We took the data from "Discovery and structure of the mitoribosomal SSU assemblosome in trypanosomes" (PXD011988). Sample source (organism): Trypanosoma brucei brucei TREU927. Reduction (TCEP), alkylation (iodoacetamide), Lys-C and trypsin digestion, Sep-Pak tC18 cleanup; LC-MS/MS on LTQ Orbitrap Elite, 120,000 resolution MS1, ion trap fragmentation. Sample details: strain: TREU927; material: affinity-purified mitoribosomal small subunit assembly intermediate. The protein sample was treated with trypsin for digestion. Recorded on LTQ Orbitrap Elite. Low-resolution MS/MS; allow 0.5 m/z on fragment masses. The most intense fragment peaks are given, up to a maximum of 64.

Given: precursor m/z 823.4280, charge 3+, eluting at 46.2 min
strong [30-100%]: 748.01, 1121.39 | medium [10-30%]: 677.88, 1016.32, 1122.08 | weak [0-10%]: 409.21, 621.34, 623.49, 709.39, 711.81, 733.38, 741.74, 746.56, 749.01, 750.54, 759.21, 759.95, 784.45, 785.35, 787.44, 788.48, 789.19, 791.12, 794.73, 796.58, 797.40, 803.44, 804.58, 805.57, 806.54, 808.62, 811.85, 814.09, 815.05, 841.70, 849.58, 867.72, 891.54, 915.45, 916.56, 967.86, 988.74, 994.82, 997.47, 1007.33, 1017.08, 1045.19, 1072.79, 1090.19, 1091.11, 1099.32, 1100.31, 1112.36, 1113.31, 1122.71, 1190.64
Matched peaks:
677.88 → y19 3+
748.01 → y21 3+
1016.32 → y19 2+
1121.39 → y21 2+
1122.71 → y10-H2O
Potential peptides:
1) VQPLPSLHANSLADDTPLVTTTR, carrying a sodium ion in place of a proton (+21.982 Da) at an undetermined site - 0.40
2) none of these - 0.60